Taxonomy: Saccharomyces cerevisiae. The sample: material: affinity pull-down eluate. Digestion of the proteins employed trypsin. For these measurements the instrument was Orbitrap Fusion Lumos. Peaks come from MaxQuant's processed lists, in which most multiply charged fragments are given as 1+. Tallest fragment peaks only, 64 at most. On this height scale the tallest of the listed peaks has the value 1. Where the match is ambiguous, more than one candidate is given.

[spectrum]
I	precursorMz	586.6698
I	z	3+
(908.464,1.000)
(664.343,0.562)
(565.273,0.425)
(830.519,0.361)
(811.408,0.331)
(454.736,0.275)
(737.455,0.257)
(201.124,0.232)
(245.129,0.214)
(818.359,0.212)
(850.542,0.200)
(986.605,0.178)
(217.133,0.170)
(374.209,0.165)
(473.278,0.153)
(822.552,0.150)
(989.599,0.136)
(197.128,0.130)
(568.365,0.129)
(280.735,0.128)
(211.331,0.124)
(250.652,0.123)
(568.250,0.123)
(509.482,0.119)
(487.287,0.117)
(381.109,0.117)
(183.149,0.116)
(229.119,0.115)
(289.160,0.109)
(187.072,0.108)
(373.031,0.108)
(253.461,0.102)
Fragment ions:
289.160	y2
565.273	y4
664.343	y5
811.408	y6
908.464	y7
454.736	y7^2
737.455	b7
850.542	b8
822.552	a8
201.124	int(VE-CO)
217.133	int(PF-CO)
229.119	int(VE)
245.129	int(PF)
Rank 1: KIPGLVELPFVFENR (prob. 90%)
Mods: none; Calculated monoisotopic mass: 1756.9876 Da; Precursor mass error: -0.0 ppm; Explained intensity: 60%; Bonds covered: 6 of 14; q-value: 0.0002; Protein match: Protein BCH2 (BCH2, P36122); Protein's organism: Saccharomyces cerevisiae; Precursor neutral mass: 1756.988 Da